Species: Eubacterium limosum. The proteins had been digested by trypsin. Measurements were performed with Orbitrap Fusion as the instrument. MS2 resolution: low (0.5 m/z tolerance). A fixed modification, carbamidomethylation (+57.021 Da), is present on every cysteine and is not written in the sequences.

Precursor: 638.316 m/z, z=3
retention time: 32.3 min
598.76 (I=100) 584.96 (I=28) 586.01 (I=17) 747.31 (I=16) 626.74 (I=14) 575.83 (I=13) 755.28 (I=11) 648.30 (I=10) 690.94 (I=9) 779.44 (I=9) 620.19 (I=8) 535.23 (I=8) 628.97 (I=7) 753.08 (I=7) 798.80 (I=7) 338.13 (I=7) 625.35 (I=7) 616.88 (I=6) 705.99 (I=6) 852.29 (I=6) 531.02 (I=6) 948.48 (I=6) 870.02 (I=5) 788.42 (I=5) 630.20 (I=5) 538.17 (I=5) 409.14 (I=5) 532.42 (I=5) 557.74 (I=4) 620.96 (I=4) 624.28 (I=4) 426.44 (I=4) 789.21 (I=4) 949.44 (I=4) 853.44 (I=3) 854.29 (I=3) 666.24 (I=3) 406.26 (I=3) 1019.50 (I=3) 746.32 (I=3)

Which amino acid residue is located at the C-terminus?
That is arginine (R).

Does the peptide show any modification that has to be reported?
Negative.

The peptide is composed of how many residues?
It has 16 residues.

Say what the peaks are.
648.30 [y5-H2O+], 779.44 [y13++ or b14-H2O++], 705.99 [y12++], 852.29 [y7+], 948.48 [b8+], 870.02 [b15++], 788.42 [b14++], 409.14 [y3+], 624.28 [b11++], 949.44 [b8+ isotope], 853.44 [y7+ isotope], 666.24 [y5+]

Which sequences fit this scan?
  ELIFTTDQIDAQEAYR [0.99]